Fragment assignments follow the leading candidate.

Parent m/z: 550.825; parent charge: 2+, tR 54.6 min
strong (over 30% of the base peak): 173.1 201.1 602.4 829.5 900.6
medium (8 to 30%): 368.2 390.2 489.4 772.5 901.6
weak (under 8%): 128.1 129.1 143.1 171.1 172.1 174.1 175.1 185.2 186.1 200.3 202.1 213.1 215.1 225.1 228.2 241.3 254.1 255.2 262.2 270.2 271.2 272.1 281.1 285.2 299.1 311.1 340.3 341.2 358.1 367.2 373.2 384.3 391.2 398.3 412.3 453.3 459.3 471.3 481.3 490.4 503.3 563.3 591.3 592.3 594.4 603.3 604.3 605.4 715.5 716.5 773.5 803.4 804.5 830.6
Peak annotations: 173.1 -> a(2), 201.1 -> b(2), 254.1 -> b(3)-H2O, 262.2 -> y(2), 272.1 -> b(3), 368.2 -> b(5)-H2O, 373.2 -> y(3)-NH3, 390.2 -> y(3), 391.2 -> y(3) isotope, 481.3 -> b(6)-H2O, 489.4 -> y(4), 490.4 -> y(4) isotope, 602.4 -> y(5), 603.3 -> y(5) isotope, 715.5 -> y(6), 716.5 -> y(6) isotope, 772.5 -> y(7), 773.5 -> y(7) isotope, 829.5 -> y(8), 830.6 -> y(8) isotope, 900.6 -> y(9), 901.6 -> y(9) isotope
ID: SIAGGLLVQSR
Match probability: 0.99
Next best: none in contention
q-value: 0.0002
Protein match: Bifunctional purine biosynthesis protein PurH (purH, A0ABU5LRN6)
Residues: 384-394

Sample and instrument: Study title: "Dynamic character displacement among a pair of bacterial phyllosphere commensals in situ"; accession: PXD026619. Species listed for the study: Rhizobium sp. Leaf68 and Sphingomonas sp. Leaf257. Digestion protease: trypsin. Instrument used: Orbitrap Fusion. Fragmentation used: HCD. The fragment scans are low resolution (about ±0.5 m/z).